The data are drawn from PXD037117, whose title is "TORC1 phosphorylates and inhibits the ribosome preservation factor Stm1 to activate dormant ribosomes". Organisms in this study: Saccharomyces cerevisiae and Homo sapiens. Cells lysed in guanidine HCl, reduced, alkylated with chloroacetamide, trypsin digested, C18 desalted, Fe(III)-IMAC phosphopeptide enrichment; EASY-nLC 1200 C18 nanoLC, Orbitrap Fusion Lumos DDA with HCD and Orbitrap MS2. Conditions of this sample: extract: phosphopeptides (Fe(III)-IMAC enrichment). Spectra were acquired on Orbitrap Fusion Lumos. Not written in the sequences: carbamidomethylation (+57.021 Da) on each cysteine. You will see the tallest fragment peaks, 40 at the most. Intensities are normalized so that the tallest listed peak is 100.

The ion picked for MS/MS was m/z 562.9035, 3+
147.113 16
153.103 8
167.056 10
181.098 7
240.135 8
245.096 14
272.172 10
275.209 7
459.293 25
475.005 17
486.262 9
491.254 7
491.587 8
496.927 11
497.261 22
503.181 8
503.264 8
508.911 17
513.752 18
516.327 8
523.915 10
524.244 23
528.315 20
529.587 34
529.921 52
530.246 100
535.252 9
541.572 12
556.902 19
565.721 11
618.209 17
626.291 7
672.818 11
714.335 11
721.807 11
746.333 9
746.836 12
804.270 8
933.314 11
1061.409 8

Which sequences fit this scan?
- PM(ox)EEDGEEKS(ph)PSKK - very strong, 98%

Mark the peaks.
530.246 precursor-H3PO4 3+
459.293 y(4)
528.315 y(5)-H3PO4
556.902 precursor-H2O 3+
618.209 b(5)
147.113 y(1)
245.096 b(2)
541.572 precursor-CH4SO 3+
746.836 y(13)-H3PO4 2+ M+1
721.807 y(12) 2+
672.818 y(12)-H3PO4 2+
565.721 b(10)-H3PO4 2+
933.314 b(8)
486.262 y(9)-H3PO4 2+
746.333 y(13)-H3PO4 2+
535.252 y(9) 2+
1061.409 b(9)
804.270 b(7)
503.181 b(4)
275.209 y(2)
181.098 b(2)-CH4SO
626.291 y(5)

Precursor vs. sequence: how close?
The calculated value is m/z 562.9025, and the resulting error is +1.8 ppm.

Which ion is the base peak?
m/z: 530.246 | Ion: precursor-H3PO4 3+ | Description: the whole peptide after loss of phosphoric acid